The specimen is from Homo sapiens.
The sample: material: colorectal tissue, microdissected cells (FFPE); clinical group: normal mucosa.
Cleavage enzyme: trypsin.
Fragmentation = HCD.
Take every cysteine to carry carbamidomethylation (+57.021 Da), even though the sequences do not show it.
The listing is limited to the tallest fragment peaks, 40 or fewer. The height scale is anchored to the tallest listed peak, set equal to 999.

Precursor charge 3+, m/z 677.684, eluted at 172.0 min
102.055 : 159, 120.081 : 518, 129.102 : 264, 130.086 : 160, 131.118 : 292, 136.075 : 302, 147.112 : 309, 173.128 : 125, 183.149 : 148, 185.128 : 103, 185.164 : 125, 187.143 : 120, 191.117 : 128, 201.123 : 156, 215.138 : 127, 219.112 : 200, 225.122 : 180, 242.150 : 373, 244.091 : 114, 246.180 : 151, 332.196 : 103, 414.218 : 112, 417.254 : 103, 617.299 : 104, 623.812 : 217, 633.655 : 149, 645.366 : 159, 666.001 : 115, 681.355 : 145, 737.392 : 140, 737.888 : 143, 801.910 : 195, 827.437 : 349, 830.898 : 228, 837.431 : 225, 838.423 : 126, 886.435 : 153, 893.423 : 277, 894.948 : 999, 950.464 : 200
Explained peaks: 147.112: y1 +K | 417.254: y3 +RN | 645.366: y5 +LD | 737.392: y12 2+ | 801.910: y13 2+ +E | 837.431: y14 2+ +A | 894.948: y15 2+ +D | 242.150: b2 +LQ | 129.102: y1-H2O | 130.086: y1-NH3 | 886.435: y15-NH3 2+ | 950.464: y16-NH3 2+ | 225.122: b2-NH3 | 102.055: immonium E | 737.888: y12 2+ 13C
Proposed sequence: LQDAEIARLMEDLDRNK via the M+1 peak
Certainty: high
PTMs: none; Elemental formula: C84H144N26O30S; Theoretical neutral mass: 2029.0262 Da; Intensity explained: 45%; Taxon: Homo sapiens; Order not fixed by the main ion series: L1-Q2, I6-D12, L13-D14, R15-N16